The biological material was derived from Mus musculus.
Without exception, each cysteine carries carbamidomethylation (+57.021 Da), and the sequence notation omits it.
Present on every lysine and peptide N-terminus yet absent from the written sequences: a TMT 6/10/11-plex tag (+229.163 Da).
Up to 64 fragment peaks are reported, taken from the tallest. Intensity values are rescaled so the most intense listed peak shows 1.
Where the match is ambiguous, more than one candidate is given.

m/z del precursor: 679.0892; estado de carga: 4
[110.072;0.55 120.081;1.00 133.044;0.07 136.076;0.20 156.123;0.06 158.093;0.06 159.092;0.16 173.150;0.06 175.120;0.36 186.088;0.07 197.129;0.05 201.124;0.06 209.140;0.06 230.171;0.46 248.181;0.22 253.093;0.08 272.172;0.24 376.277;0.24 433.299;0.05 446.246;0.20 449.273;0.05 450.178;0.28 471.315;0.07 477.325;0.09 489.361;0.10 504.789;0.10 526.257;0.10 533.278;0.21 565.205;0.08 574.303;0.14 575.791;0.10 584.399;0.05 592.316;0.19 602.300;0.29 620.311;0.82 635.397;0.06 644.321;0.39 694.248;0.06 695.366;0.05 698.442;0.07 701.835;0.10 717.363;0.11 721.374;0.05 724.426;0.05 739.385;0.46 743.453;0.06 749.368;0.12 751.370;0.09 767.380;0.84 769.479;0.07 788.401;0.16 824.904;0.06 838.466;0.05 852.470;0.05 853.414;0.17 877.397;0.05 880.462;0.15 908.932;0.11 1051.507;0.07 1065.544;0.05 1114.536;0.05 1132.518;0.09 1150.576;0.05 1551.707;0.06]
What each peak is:
175.120,y1
450.178,y3
565.205,y4
694.248,y5
1051.507,y6
526.257,y6²⁺
1150.576,y7
575.791,y7²⁺
644.321,y8²⁺
701.835,y9²⁺
751.370,y10²⁺
824.904,y11²⁺
853.414,y12²⁺
446.246,b2
533.278,b3
620.311,b4
767.380,b5
880.462,b6
1065.544,b8
158.093,y1-NH3
908.932,y13-NH3²⁺
602.300,b4-H2O
749.368,b5-H2O
592.316,a4
739.385,a5
852.470,a6
186.088,int QG
253.093,int DH
110.072,H immonium
120.081,F immonium
133.044,C(cam) immonium
230.171,intact tag
Assignment: TN[Deamidated]SSFIQGFVDHVKEDCDR
How sure: very strong
Alternatives: none in contention
Mods: deamidation on N2
Calculated monoisotopic mass: 2712.3219 Da
Mass error: +2.1 ppm
Backbone bonds with an ion: 16 of 18
Taxon: Mus musculus